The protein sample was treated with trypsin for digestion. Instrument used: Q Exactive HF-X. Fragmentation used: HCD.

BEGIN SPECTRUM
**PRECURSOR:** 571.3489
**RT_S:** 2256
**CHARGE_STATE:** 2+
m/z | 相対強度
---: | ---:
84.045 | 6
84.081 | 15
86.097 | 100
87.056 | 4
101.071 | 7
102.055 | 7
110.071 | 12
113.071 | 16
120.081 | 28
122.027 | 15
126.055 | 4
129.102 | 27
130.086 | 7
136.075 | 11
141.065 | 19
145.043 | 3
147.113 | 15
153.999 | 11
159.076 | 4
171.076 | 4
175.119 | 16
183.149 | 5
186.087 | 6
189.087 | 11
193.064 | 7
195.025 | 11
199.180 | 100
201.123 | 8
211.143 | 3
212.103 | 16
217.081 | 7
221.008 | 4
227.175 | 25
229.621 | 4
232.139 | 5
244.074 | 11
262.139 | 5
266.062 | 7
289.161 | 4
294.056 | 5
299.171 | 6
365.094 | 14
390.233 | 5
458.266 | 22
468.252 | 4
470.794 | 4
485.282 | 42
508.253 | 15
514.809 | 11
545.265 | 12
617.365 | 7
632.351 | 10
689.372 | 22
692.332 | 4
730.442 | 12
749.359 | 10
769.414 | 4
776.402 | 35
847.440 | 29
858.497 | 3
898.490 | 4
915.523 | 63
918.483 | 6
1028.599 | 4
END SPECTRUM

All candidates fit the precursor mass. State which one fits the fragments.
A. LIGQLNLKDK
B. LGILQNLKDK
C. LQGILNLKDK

LIGQLNLKDK, listed as A.

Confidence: very high
Peaks accounted for: 147.113 [y1 +K], 262.139 [y2 +D], 390.233 [y3 +K], 617.365 [y5 +NL], 730.442 [y6 +L], 858.497 [y7 +Q], 915.523 [y8 +G], 458.266 [y8(2+)], 1028.599 [y9 +I], 514.809 [y9(2+)], 227.175 [b2 +LI], 129.102 [y1-18], 130.086 [y1-17], 898.490 [y8-17], 199.180 [a2], 186.087 [int(GQ)], 299.171 [int(IGQ)], 84.045 [immonium Q-17], 84.081 [immonium K-17], 86.097 [immonium L/I], 87.056 [immonium N], 101.071 [immonium Q]